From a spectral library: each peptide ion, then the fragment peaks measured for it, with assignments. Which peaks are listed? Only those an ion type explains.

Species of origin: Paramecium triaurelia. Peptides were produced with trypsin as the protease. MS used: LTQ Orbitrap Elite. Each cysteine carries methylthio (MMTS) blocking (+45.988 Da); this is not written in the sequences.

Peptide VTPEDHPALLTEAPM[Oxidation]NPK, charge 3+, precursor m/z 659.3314
173.127 29 (a2)
201.123 25 (b2)
231.097 4 (internal-TE)
244.163 5 (y2)
301.649 8 (y5(2+))
337.169 2 (y6(2+))
342.127 2 (internal-PED)
471.735 2 (b9-H2O(2+))
538.296 5 (y5-CH4SO)
602.296 34 (y5)
609.336 2 (y6-CH4SO)
647.277 5 (internal-PEDHPA)
673.332 19 (y6)
738.375 2 (y7-CH4SO)
775.387 3 (y14(2+))
802.376 16 (y7)
839.422 5 (y8-CH4SO)
856.436 23 (y16-CH4SO(2+))
879.428 8 (y16-H2O(2+))
888.434 100 (y16(2+))
903.424 20 (y8)
938.957 7 (y17(2+))
960.480 4 (b9)
1016.507 7 (y9)
1073.560 4 (b10)
1129.591 3 (y10)
1200.621 2 (y11)
1233.686 4 (y12-CH4SO)
1297.681 12 (y12)
How sure: 85%
Alternatives: ISPEDHPALLTEAPM[Oxidation]NPK (10%)